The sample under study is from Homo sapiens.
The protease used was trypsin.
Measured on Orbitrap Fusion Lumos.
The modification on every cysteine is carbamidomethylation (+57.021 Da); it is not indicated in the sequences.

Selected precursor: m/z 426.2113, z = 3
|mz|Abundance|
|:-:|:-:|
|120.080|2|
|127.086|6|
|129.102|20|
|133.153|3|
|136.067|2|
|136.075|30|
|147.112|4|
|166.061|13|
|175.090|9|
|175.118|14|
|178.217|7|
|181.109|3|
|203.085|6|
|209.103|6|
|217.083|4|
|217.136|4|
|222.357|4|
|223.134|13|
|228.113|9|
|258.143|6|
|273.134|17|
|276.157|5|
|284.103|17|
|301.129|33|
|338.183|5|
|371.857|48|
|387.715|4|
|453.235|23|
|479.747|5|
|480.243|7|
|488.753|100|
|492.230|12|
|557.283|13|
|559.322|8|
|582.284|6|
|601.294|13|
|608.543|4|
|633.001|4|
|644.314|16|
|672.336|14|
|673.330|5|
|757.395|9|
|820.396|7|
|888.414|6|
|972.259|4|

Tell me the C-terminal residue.
R (arginine).

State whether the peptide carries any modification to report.
Negative.

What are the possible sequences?
YHAMISENRR (prob. 99%)

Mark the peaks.
m/z 488.753: y8 2+
m/z 371.857: y9 3+
m/z 301.129: b2
m/z 136.075: immonium Y
m/z 453.235: y7 2+
m/z 273.134: a2
m/z 644.314: y5-NH3
m/z 175.118: y1
m/z 223.134: y3 2+
m/z 557.283: y9 2+
m/z 757.395: y6-NH3
m/z 175.090: int. AM-CO
m/z 480.243: y8-NH3 2+
m/z 209.103: int. HA
m/z 203.085: int. AM
m/z 479.747: y8-H2O 2+
m/z 217.083: int. SE
m/z 387.715: y6 2+
m/z 181.109: int. HA-CO